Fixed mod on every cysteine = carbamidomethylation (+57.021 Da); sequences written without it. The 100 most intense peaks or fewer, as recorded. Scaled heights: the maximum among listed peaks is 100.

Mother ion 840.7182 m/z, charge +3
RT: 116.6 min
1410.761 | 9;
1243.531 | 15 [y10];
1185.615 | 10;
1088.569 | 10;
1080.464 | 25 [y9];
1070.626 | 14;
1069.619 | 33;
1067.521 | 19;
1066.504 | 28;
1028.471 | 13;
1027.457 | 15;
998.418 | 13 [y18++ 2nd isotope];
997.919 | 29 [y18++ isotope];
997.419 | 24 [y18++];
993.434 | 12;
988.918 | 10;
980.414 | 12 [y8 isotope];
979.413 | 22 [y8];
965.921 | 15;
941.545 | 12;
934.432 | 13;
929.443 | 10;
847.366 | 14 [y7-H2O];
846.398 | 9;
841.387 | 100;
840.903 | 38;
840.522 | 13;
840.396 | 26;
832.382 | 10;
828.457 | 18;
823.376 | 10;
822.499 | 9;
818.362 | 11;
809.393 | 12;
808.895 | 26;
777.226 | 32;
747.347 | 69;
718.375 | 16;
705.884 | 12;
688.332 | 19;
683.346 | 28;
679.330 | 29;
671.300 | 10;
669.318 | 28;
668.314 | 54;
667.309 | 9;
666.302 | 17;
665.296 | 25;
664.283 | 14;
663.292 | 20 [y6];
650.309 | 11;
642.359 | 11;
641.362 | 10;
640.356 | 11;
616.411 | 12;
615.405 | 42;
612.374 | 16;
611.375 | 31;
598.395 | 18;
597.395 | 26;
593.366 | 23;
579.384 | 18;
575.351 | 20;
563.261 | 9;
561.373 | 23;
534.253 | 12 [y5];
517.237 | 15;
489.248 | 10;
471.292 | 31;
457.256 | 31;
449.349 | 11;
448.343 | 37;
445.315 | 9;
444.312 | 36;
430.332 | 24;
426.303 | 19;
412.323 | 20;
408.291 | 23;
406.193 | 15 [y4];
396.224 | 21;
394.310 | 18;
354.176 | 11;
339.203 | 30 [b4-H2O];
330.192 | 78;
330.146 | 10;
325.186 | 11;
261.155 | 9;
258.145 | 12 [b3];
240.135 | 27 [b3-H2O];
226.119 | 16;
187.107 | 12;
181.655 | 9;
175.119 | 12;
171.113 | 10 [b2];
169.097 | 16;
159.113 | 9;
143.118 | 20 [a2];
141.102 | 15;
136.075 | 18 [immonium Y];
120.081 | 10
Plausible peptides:
1. GISVVAPAGGAYSM[+15.9949]YTNW[+15.9949]EQDGSK: 0.40
2. other: 0.60
Measured neutral mass: 2519.133 Da

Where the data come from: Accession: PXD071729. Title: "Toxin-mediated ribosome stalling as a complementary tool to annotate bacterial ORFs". This one is from Mycobacterium tuberculosis H37Rv. Enzymatic digestion was performed using trypsin. Instrument = Orbitrap Eclipse.